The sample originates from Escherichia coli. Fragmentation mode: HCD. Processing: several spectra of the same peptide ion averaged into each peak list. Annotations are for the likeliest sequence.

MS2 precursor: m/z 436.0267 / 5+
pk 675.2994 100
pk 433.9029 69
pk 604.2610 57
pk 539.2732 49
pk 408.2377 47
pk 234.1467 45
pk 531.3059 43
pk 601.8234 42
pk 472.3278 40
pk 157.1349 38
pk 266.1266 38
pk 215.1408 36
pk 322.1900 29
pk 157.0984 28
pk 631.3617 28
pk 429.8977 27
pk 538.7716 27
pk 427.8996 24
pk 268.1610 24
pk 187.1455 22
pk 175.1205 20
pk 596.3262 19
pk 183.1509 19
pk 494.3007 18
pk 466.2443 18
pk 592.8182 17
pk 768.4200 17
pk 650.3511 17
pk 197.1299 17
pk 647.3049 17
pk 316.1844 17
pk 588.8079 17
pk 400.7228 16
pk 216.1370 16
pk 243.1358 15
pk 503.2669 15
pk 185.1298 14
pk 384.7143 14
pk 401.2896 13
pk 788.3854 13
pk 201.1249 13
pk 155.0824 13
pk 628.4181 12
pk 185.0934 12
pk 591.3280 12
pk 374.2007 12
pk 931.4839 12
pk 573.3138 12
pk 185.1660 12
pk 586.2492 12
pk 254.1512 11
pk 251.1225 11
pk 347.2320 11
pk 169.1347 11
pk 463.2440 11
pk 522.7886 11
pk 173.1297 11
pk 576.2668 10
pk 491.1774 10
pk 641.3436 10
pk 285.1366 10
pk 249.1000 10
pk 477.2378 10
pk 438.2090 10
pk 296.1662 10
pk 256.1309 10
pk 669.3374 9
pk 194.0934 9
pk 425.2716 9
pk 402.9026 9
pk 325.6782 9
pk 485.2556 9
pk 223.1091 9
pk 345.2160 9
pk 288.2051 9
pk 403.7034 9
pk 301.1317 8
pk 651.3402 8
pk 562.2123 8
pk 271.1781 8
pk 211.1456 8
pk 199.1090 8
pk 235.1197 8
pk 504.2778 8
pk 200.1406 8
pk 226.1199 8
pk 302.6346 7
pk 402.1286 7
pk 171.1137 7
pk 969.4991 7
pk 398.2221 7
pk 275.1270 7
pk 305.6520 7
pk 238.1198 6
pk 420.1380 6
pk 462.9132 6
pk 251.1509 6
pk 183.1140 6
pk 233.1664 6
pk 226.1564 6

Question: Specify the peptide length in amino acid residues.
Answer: Peptide length = 20 residues.

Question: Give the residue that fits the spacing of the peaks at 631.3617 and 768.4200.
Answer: The separation is 137.0583, consistent with histidine (H) at residue mass 137.0589.

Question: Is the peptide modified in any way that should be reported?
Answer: No modifications to list.

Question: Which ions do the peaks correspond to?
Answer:
157.1349  a2
185.1298  b2
216.1370  y2-H2O
234.1467  y2
238.1198  internal PGT-H2O
243.1358  b5-H2O++
256.1309  internal PGT
316.1844  y5++
347.2320  y3
384.7143  y6++
398.2221  b4-H2O
433.9029  y11+++
462.9132  y12+++
466.2443  y7++
485.2556  b5-H2O
494.3007  y4
503.2669  b5
504.2778  b5 isotope
522.7886  y8++
573.3138  y9++
592.8182  y10-H2O++
601.8234  y10++
631.3617  y5
641.3436  y11-H2O++
650.3511  y11++
669.3374  internal PGTLYH
768.4200  y6
931.4839  y7

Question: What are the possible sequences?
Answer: AICKSCAISPGTLYHHFISK [99%]